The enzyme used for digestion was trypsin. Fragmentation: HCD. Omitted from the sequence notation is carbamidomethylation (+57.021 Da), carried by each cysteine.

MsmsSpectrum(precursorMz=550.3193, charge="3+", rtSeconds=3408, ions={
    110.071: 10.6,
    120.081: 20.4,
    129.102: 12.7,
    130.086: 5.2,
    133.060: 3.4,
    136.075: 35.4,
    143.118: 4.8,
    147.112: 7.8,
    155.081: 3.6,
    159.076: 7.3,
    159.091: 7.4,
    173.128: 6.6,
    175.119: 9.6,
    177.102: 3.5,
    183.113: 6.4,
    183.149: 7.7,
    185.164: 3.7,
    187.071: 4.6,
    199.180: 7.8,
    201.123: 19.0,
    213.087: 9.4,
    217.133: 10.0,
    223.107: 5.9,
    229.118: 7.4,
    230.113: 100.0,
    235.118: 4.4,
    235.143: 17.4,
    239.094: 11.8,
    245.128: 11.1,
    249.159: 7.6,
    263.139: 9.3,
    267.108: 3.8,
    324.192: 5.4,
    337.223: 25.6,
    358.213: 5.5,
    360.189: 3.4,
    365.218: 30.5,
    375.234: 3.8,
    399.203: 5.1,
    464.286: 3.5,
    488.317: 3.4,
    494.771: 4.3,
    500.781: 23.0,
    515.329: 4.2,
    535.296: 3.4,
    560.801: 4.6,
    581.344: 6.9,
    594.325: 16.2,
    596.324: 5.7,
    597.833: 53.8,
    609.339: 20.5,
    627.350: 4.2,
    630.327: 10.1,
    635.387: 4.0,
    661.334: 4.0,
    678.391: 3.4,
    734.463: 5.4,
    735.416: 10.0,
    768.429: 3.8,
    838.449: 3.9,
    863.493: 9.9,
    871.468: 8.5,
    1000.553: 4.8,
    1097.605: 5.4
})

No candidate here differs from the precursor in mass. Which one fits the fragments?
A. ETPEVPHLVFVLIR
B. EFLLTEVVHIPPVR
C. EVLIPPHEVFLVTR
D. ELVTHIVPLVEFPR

Answer: C, EVLIPPHEVFLVTR.

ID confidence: near certain
Fragment ions: 110.071 -> H immonium, 120.081 -> F immonium, 175.119 -> y1, 201.123 -> a2, 229.118 -> b2, 324.192 -> b3-H2O, 358.213 -> y3-NH3, 375.234 -> y3, 488.317 -> y4, 500.781 -> y8²⁺, 597.833 -> y10²⁺, 635.387 -> y5, 678.391 -> b12-H2O²⁺, 734.463 -> y6, 768.429 -> b7-H2O, 863.493 -> y7, 1000.553 -> y8, 1097.605 -> y9